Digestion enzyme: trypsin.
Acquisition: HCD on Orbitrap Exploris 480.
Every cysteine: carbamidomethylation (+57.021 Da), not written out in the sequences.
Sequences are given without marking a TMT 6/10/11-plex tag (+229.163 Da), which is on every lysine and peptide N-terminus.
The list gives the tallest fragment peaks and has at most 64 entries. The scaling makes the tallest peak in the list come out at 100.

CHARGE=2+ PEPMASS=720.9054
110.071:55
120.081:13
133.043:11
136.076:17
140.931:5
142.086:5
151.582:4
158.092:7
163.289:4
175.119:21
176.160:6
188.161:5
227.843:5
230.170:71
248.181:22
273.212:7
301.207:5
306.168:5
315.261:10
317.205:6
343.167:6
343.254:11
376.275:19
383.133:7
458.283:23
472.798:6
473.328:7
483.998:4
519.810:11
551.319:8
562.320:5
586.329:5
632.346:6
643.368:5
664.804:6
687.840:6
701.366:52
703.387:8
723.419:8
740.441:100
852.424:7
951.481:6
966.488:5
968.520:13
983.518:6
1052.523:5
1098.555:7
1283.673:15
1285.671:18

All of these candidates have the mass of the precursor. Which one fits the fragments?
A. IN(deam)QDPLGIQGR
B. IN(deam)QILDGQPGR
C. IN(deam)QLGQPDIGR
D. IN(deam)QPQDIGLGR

Option A: IN(deam)QDPLGIQGR. b and y ions matched to peaks: 8 for A, 6 for B, 6 for C and 6 for D.

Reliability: 99%
Peak assignments: {"y_1-NH3": 158.09, "y_1": 175.12, "intact tag": 230.17, "a_1": 315.26, "b_1": 343.25, "b_2": 458.28, "b_4": 701.37, "y_7-NH3": 723.42, "y_7": 740.44, "b_7": 968.52, "y_9": 983.52, "y_10": 1098.56}